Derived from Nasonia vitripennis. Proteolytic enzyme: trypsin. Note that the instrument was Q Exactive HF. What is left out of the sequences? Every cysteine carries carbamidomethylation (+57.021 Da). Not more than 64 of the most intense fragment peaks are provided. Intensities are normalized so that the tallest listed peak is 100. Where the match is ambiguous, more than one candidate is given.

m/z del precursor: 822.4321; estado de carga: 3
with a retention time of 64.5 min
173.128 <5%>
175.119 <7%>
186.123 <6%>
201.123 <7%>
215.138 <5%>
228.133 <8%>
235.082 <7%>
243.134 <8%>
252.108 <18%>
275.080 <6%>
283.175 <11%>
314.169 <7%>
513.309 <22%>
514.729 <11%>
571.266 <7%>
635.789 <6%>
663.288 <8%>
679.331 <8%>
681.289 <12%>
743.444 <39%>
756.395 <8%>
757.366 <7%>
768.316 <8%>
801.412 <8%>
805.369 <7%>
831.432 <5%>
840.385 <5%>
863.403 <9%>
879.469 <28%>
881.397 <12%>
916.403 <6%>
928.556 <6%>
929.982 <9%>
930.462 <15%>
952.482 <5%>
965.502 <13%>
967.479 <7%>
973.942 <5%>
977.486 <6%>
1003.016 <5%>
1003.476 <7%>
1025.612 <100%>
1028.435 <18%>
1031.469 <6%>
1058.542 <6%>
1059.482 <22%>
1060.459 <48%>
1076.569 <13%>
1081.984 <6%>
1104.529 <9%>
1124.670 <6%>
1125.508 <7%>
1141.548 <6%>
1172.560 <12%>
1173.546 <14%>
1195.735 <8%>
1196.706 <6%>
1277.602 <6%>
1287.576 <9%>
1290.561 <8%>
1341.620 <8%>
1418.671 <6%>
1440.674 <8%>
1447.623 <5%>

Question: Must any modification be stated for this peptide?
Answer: Yes; oxidation on M9.

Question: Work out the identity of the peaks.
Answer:
173.128 TV-CO internal
186.123 GK internal
201.123 TV internal
215.138 LE-CO internal
235.082 b(2)-NH3
243.134 LE internal
252.108 b(2)
283.175 PGK internal
314.169 LEA internal
513.309 y(10)²⁺
514.729 b(9)²⁺
571.266 b(10)²⁺
635.789 b(11)²⁺
663.288 b(6)-H2O
681.289 b(6)
743.444 y(7)
768.316 b(7)
863.403 b(8)-H2O
881.397 b(8)
928.556 y(9)
1025.612 y(10)
1028.435 b(9)
1124.670 y(11)
1141.548 b(10)
1195.735 y(12)
1277.602 b(12)-CH4SO
1341.620 b(12)
1440.674 b(13)

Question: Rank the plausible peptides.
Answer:
1) NHNDTVSLM[Oxidation]LEAVPGKPPVFGVK (near certain, 99%)

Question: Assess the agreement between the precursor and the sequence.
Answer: Calculated m/z: 822.4334; error: -1.6 ppm.

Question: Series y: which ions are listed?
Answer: y7, y9, y10, y11 and y12.